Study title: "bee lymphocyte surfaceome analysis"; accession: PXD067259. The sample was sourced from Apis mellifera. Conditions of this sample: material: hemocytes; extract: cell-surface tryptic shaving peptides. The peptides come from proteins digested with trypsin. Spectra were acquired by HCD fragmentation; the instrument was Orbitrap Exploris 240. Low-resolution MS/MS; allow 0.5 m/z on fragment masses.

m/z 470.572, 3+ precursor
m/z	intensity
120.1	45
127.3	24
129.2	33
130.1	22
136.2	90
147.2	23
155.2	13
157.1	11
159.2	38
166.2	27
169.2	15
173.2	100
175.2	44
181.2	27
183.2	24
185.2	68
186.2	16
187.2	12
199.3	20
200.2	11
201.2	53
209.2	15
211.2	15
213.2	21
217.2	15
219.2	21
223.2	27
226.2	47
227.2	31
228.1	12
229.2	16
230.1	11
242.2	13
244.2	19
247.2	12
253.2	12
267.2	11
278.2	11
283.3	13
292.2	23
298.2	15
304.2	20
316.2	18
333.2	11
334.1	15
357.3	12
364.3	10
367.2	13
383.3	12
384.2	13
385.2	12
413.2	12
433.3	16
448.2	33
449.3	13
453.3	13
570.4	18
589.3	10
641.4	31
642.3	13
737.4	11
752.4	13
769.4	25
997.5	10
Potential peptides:
- LVEADIQAHEER, probability 99%
Modified residues: none
Calculated mass: 1408.6947 Da
Cleavages seen: 7 of 11
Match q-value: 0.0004
Taxon: Apis mellifera
Labelled peaks:
120.1	45	unassigned
127.3	24	unassigned
129.2	33	unassigned
130.1	22	unassigned
136.2	90	unassigned
147.2	23	unassigned
155.2	13	unassigned
157.1	11	y1-H2O
159.2	38	unassigned
166.2	27	unassigned
169.2	15	unassigned
173.2	100	unassigned
175.2	44	y1
181.2	27	unassigned
183.2	24	unassigned
185.2	68	a2
186.2	16	unassigned
187.2	12	unassigned
199.3	20	unassigned
200.2	11	unassigned
201.2	53	unassigned
209.2	15	unassigned
211.2	15	unassigned
213.2	21	b2
217.2	15	y3++
219.2	21	unassigned
223.2	27	unassigned
226.2	47	unassigned
227.2	31	unassigned
228.1	12	unassigned
229.2	16	unassigned
230.1	11	unassigned
242.2	13	unassigned
244.2	19	unassigned
247.2	12	unassigned
253.2	12	unassigned
267.2	11	unassigned
278.2	11	unassigned
283.3	13	unassigned
292.2	23	unassigned
298.2	15	unassigned
304.2	20	y2
316.2	18	unassigned
333.2	11	unassigned
334.1	15	unassigned
357.3	12	unassigned
364.3	10	unassigned
367.2	13	unassigned
383.3	12	unassigned
384.2	13	unassigned
385.2	12	unassigned
413.2	12	b4
433.3	16	y3
448.2	33	unassigned
449.3	13	unassigned
453.3	13	unassigned
570.4	18	y4
589.3	10	unassigned
641.4	31	y5
642.3	13	y5 isotope
737.4	11	unassigned
752.4	13	y6-NH3 or b7-NH3
769.4	25	y6 or b7
997.5	10	y8